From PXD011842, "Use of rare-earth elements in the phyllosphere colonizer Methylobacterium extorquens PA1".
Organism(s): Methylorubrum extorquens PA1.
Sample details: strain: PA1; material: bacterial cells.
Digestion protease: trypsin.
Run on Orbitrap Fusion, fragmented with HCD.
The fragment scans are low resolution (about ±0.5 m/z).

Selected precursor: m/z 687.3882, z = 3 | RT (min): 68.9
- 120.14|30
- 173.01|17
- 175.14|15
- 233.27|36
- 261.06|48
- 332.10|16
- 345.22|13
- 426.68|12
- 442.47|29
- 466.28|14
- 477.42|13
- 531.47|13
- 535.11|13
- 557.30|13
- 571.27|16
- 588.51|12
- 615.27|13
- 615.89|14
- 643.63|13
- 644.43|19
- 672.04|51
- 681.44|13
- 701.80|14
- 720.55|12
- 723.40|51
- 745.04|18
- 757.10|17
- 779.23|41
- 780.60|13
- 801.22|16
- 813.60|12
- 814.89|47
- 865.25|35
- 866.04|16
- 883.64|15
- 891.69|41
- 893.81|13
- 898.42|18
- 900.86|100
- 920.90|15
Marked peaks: 120.14 -> immonium F, 173.01 -> y3^2+, 175.14 -> y1, 233.27 -> a2, 261.06 -> b2, 332.10 -> b3, 345.22 -> y3, 557.30 -> y5, 672.04 -> y12^2+, 681.44 -> precursor-H2O^3+, 779.23 -> y14^2+, 801.22 -> b15^2+, 813.60 -> b8-H2O, 814.89 -> y15^2+, 865.25 -> y16^2+, 893.81 -> b17^2+, 898.42 -> y8-NH3, 900.86 -> y17^2+
Candidate: LFATALTLSQVTTRPDAVR
How sure: secure, 99%
Mods: none
Monoisotopic mass: 2059.1426 Da
Error: +0.1 ppm
Explained intensity: 58%
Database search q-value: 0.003
Observed mass: 2059.143 Da
Residues whose order the peaks leave open: L1-F2, L6-T7, L8-R14